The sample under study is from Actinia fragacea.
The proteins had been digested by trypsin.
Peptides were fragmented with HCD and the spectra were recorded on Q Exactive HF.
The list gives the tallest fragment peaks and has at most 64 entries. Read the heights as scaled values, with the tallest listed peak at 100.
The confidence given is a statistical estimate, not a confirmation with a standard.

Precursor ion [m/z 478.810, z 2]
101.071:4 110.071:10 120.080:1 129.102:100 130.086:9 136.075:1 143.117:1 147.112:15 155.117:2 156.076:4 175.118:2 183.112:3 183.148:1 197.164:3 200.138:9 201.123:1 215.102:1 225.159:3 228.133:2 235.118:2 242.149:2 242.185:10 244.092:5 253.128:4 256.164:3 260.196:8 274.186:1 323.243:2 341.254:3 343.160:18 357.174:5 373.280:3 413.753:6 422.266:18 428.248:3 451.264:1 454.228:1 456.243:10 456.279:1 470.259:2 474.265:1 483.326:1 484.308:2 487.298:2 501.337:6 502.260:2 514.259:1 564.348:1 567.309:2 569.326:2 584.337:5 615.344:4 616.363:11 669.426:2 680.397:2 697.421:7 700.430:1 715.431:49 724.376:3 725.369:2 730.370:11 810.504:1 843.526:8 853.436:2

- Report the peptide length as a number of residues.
  Number of residues: 8.

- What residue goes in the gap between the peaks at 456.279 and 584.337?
  The residue mass of glutamine (Q) is 128.059, which matches the gap of 128.058.

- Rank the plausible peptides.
    LKVDQIIK | 99%

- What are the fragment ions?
  147.11: y1 +K, 260.20: y2 +I, 373.28: y3 +I, 501.34: y4 +Q, 616.36: y5 +D, 715.43: y6 +V, 843.53: y7 +K, 422.27: y7^2, 242.19: b2 +LK, 341.25: b3 +V, 456.28: b4 +D, 584.34: b5 +Q, 697.42: b6 +I, 810.50: b7 +I, 129.10: y1-18, 130.09: y1-17, 483.33: y4-18, 484.31: y4-17, 413.75: y7-17^2, 225.16: b2-17, 323.24: b3-18, 567.31: b5-17, 680.40: b6-17, 669.43: a6, 215.10: internal-VD, 242.15: internal-QI, 244.09: internal-DQ, 343.16: internal-VDQ, 357.17: internal-DQI, 456.24: internal-VDQI, 470.26: internal-DQII, 101.07: immonium Q

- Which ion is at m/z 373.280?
  Peak m/z 373.280 -> y3: the last 3 residues (IIK), charge 1+.